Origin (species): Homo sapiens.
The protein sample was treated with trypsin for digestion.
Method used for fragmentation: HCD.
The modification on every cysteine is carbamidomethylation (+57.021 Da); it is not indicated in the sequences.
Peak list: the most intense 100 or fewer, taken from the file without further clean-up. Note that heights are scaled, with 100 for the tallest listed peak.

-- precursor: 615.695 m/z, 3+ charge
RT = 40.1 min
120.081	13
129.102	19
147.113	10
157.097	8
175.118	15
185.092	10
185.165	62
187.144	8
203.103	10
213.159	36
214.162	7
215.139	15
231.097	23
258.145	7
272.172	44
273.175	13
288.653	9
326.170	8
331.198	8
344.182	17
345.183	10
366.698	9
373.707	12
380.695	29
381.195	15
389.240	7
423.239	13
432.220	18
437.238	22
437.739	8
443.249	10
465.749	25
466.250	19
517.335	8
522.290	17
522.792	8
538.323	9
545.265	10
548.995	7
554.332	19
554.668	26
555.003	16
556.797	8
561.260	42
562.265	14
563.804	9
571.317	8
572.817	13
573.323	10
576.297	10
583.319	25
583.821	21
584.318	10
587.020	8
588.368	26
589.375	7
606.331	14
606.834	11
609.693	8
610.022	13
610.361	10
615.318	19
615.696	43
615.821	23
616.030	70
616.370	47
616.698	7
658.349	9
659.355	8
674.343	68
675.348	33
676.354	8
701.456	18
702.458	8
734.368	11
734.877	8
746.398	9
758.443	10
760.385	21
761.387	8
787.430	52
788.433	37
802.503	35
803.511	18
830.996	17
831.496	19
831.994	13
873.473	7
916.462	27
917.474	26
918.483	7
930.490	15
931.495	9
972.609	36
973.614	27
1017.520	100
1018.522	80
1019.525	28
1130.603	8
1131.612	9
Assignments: 129.102 y1-H2O+ | 147.113 y1+ | 157.097 a2+ | 185.092 b2+ | 258.145 y2-H2O+ | 380.695 b7++ | 381.195 b7++ iso1 | 389.240 y3+ | 437.238 b8++ | 437.739 b8++ iso1 | 465.749 b9++ | 466.250 b9++ iso1 | 517.335 y4+ | 522.290 b10++ | 522.792 b10++ iso1 | 554.332 y15+++ | 554.668 y15+++ iso1 | 555.003 y15+++ iso2 | 563.804 b11-H2O++ | 572.817 b11++ | 573.323 b11++ iso1 | 588.368 y5+ | 589.375 y5+ iso1 | 609.693 precursor-H2O+++ | 610.022 precursor-NH3+++ | 610.361 precursor-NH3+++ iso1 | 615.696 precursor+++ | 616.030 precursor+++ iso1 | 616.370 precursor+++ iso2 | 616.698 precursor+++ iso3 | 701.456 y6+ | 702.458 y6+ iso1 | 760.385 b7+ | 761.387 b7+ iso1 | 802.503 y7+ | 803.511 y7+ iso1 | 830.996 y15++ | 831.496 y15++ iso1 | 831.994 y15++ iso2 | 873.473 b8+ | 930.490 b9+ | 931.495 b9+ iso1 | 972.609 y9+ | 973.614 y9+ iso1
Rank 1: SPHRPNAIGLTLAKLEK
P(correct): 99%
Elemental formula: C82H141N25O23 | Theoretical neutral mass: 1844.0632 Da | Intensity explained: 41% | Species: Homo sapiens